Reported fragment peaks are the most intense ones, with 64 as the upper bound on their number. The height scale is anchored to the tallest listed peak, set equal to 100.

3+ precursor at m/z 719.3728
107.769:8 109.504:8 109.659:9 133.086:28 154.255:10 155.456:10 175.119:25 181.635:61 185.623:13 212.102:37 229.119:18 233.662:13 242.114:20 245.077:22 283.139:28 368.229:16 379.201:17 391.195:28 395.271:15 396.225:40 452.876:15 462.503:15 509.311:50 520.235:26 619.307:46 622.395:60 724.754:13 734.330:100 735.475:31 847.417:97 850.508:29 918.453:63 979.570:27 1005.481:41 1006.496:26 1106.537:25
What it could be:
1) NPAILLLDEATSALDVESER 0.99
Modified residues: none; Calculated monoisotopic mass: 2155.1008 Da; Bonds covered: 16 of 19; Order not shown by the fragments: N1-P2, E9-A10, S18-E19
Peak assignments: 175.119: y1; 391.195: y3; 520.235: y4; 619.307: y5; 734.330: y6; 847.417: y7; 918.453: y8; 1005.481: y9; 1106.537: y10; 212.102: b2; 283.139: b3; 396.225: b4; 509.311: b5; 622.395: b6; 735.475: b7; 850.508: b8; 379.201: b4-NH3; 368.229: a4; 229.119: internal-LD; 245.077: internal-DE

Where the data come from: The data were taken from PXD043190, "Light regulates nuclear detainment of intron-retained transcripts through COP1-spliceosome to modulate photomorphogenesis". The sample comes from Arabidopsis thaliana. Experimental condition: genotype: DCS3 overexpression (HA tag); treatment: immunoprecipitation bait DCS3 (HA tag). Digestion was done with trypsin. For these measurements the instrument was Orbitrap Fusion and fragmentation was done by HCD.